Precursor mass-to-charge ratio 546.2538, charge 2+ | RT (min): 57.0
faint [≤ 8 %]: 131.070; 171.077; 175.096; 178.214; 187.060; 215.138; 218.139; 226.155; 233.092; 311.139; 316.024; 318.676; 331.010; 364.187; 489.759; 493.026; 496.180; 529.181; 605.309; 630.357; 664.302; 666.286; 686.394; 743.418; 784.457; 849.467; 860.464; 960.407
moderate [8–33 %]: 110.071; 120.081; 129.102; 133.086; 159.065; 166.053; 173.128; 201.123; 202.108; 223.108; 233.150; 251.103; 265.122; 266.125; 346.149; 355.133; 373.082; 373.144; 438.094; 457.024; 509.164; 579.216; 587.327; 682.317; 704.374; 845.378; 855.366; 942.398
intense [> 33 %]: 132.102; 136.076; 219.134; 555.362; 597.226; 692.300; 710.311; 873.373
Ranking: {"HENDTIYSL": "firm"}
Calculated mass: 1090.4931 Da; Cleavages seen: 5 of 8; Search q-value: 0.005; From protein: Cytochrome P450 4A22 (CYP4A22, Q5TCH4); Position in protein: 237-245; Stretches of unproven order: H1-D4
Peaks accounted for:
- y1, 132.102
- y2, 219.134
- b4, 496.180
- b5, 597.226
- b6, 710.311
- b7, 873.373
- b8, 960.407
- y2-H2O, 201.123
- y3-H2O, 364.187
- b5-H2O, 579.216
- b6-H2O, 692.300
- b7-H2O, 855.366
- b8-H2O, 942.398
- a6, 682.317
- a7, 845.378
- int. TI, 215.138
- int. YS-CO, 223.108
- int. YS-H2O, 233.092
- int. YS, 251.103
- imm H, 110.071
- imm Y, 136.076

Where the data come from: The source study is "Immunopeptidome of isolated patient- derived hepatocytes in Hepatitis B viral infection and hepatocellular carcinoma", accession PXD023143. This one is from Homo sapiens. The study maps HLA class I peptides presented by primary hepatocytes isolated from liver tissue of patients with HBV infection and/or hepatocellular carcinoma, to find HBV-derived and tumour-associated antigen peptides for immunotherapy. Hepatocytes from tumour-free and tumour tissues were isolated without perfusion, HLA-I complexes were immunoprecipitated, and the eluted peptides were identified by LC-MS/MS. The sample: extract: HLA-I bound peptides (immunoprecipitation). Digestion: none; peptides measured without protease treatment. Spectra from Orbitrap Fusion Lumos, fragmentation method HCD.